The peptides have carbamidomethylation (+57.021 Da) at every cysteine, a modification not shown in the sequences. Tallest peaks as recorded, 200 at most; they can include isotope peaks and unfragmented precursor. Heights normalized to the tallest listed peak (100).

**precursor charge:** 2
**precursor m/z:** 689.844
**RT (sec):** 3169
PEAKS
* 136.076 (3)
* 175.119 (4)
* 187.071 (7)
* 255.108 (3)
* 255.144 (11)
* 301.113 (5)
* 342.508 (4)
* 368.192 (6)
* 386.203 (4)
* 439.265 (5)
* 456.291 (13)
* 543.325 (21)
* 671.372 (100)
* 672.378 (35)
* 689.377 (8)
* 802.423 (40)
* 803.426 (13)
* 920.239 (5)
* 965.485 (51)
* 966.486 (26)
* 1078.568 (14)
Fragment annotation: 175.119 -> y1 +R, 456.291 -> y4 +PAL, 543.325 -> y5 +S, 802.423 -> y7 +MQ, 965.485 -> y8 +Y, 1078.568 -> y9 +L, 301.113 -> b4, 439.265 -> y4-NH3, 187.071 -> internal GE, 136.076 -> Imm-Y, 803.426 -> y7 13C, 966.486 -> y8 13C
Match: GGGELYMQSPALR
Confidence in the match: almost certain
Modified residues: none | Bonds covered: 6 of 12 | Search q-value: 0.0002 | Protein match: Obscurin (Obscn, A2AAJ9) | Species: Mus musculus | Stretches of unproven order: G1-E4, M7-Q8, P10-L12

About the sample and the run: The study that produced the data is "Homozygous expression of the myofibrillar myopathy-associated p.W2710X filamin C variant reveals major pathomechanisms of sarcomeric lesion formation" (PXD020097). Organism: Mus musculus. Sample conditions: material: soleus muscle fiber sarcoplasm, laser-microdissected; extract: tryptic digest. enzyme=trypsin. The peptides were measured on Q Exactive.